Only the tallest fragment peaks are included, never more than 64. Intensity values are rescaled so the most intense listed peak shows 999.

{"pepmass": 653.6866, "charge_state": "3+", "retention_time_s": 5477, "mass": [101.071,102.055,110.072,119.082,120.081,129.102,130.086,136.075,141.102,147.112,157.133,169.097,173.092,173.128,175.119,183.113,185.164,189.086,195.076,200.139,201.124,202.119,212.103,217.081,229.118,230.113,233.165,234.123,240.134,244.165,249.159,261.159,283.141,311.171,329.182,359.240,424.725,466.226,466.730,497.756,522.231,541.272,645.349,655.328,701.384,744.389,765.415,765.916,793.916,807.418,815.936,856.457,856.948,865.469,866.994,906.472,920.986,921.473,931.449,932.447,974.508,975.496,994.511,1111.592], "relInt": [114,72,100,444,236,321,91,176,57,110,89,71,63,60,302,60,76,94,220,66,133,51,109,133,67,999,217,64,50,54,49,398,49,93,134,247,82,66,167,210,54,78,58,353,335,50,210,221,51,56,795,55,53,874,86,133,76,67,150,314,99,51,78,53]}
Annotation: 101.071: Imm-Q, 120.081: Imm-F, 141.102: PA-CO internal, 169.097: PA internal, 173.128: VT-CO internal, 175.119: y1, 183.113: VT-H2O internal, 201.124: VT internal, 202.119: a2, 212.103: b2-H2O, 230.113: b2, 240.134: PAA internal, 311.171: y5²⁺, 329.182: b3, 359.240: y3, 701.384: y13²⁺, 765.415: y14²⁺, 765.916: y14²⁺ M+1, 807.418: y15-NH3²⁺, 815.936: y15²⁺, 856.457: y16-H2O²⁺, 865.469: y16²⁺, 920.986: y17-NH3²⁺, 974.508: y9
Likeliest peptide: TQVTQGTIRPAANFDAIR
Est. probability: 0.90
Chemical formula: C84H139N27O27; Mass error: +2.3 ppm; Share of listed intensity explained: 52%; Bonds covered: 8 of 17; Organism: Homo sapiens; Measured neutral mass: 1958.038 Da

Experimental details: Sample organism: Homo sapiens. The sample: strain: primary erythroid progenitor (CFU-E) cells; material: whole cell lysate; clinical group: healthy donor; treatment: unstimulated, growth factor deprived; method: label-free LC-MS/MS, Q Exactive. Ion dissociation was performed by HCD.